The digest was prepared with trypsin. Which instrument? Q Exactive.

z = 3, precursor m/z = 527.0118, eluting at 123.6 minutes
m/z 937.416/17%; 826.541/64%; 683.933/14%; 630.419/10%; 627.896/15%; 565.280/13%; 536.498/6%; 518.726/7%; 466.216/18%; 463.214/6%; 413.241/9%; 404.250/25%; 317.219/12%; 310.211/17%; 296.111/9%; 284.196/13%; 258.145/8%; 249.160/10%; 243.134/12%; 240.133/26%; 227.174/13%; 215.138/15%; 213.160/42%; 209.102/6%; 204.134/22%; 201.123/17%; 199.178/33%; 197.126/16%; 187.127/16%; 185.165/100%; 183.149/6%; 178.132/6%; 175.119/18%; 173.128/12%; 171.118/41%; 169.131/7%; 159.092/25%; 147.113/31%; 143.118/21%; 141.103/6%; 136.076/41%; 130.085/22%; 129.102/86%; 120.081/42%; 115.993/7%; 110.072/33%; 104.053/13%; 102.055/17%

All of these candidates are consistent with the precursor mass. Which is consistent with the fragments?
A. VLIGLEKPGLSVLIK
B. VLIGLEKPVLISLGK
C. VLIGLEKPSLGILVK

The answer is VLIGLEKPVLISLGK, option B. A count of matched b and y ions gives 4 for A, 8 for B and 4 for C.

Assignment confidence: 0.99
Interpreted peaks: immonium E (102.055); y1-H2O (129.102); y1-NH3 (130.085); y1 (147.113); a2 (185.165); y2 (204.134); b2 (213.160); internal SLG-H2O (240.133); internal SLG (258.145); internal LIG (284.196); internal PVL (310.211); y3 (317.219); y4 (404.250); internal IGLE (413.241); y6 (630.419); y13^2 (683.933); y8 (826.541)